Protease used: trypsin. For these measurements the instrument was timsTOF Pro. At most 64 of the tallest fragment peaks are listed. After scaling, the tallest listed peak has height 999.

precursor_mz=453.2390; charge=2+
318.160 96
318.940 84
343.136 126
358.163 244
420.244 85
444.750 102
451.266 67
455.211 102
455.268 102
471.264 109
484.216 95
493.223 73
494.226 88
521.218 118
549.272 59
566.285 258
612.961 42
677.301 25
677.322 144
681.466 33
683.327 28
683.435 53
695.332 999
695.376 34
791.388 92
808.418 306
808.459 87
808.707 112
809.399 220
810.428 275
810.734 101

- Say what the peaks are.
  - 451.266: y3
- 566.285: y4
- 695.332: y5
- 808.418: y6
- 455.211: b4
- 549.272: y4-17
- 677.322: y5-18
- 791.388: y6-17
- 521.218: int(LEDY)

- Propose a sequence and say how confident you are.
  PLEDYLR - 98%

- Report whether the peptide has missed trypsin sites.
  The peptide contains none.

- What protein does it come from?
  Cobalt-zinc-cadmium resistance protein czcB (CCNA_02472, A0A0H3CAR0), residues 111 to 117.

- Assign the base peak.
  m/z 695.332 is labelled y5, which refers to the last 5 residues (EDYLR), charge 1+.